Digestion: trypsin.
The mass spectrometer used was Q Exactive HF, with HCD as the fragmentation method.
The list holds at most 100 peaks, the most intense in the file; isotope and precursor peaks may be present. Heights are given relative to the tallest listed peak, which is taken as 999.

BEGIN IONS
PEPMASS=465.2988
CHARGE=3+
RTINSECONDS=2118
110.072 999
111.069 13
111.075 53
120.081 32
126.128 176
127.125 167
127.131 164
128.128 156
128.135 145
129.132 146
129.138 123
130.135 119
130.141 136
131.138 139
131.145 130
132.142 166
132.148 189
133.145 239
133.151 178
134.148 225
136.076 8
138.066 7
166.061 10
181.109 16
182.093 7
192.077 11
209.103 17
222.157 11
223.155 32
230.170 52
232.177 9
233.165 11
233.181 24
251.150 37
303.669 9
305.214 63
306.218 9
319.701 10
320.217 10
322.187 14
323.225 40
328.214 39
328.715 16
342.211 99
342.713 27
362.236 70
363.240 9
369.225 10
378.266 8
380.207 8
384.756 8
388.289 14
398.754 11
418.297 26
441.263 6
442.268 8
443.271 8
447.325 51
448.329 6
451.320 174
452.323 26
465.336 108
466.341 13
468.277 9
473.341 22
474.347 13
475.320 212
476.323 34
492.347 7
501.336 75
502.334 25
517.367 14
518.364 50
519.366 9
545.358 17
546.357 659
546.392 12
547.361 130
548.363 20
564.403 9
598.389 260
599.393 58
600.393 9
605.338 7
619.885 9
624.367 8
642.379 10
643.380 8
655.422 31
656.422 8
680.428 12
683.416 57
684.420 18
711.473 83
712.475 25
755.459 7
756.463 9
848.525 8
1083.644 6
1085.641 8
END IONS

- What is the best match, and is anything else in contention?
  (tmtpro)-GIAHLFK(tmtpro) - firm, 99%

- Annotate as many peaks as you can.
  110.072	Imm-H
111.075	Imm-H isotope
120.081	Imm-F
126.128	tag reporter
127.125	tag reporter
127.131	tag reporter
128.128	tag reporter
128.135	tag reporter
129.132	tag reporter
129.138	tag reporter
130.135	tag reporter
130.141	tag reporter
131.138	tag reporter
131.145	tag reporter
132.142	tag reporter
132.148	tag reporter
133.145	tag reporter
133.151	tag reporter
134.148	tag reporter
181.109	int(AH-CO)
209.103	int(AH)
223.155	int(HL-CO)
251.150	int(HL)
305.214	whole tag
306.218	whole tag isotope
322.187	int(IAH)
342.211	b4²⁺
342.713	b4²⁺ isotope
362.236	b1
363.240	b1 isotope
398.754	b5²⁺
447.325	a2
448.329	a2 isotope
451.320	y1
452.323	y1 isotope
475.320	b2
476.323	b2 isotope
518.364	a3
519.366	a3 isotope
546.357	b3
547.361	b3 isotope
548.363	b3 2nd isotope
598.389	y2
599.393	y2 isotope
600.393	y2 2nd isotope
655.422	a4
656.422	a4 isotope
683.416	b4
684.420	b4 isotope
711.473	y3
712.475	y3 isotope
848.525	y4

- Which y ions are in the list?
  y1, y2, y3 and y4.

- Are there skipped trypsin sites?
  No.